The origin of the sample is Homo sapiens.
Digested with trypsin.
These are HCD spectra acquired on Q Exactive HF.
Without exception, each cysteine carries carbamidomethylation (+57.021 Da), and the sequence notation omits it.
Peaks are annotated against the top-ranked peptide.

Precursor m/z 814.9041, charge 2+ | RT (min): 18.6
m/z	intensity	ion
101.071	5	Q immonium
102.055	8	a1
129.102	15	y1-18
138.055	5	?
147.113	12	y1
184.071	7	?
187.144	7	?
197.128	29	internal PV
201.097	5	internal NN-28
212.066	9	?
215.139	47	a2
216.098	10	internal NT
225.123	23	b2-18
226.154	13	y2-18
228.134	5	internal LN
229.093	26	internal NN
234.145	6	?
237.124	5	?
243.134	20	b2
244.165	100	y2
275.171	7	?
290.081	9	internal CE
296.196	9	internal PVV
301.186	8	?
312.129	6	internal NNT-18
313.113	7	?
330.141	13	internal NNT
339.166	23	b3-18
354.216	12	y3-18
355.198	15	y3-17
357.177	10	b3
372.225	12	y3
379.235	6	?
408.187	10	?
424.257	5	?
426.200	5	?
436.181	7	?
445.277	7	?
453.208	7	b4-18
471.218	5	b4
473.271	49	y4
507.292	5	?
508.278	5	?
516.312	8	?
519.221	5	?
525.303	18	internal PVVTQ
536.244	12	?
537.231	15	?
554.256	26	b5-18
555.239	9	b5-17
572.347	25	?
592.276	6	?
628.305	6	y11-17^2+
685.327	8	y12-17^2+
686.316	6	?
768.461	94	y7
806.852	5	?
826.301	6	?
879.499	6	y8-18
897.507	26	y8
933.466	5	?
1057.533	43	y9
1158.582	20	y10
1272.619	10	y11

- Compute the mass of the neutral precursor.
  1627.794 Da, which is the difference m/z − 1.00728 multiplied by 2.

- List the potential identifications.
  ELNNTCEPVVTQPK
Conf.: almost certain

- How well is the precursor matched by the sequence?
  +3.7 ppm, based on a calculated m/z of 814.9011.

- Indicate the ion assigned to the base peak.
  That's y2 at m/z 244.165, in other words the last 2 residues (PK), charge 1+.

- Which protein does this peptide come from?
  Heat shock protein 105 kDa (HSPH1, Q92598), residues 791 to 804.

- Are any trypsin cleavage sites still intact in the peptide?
  No.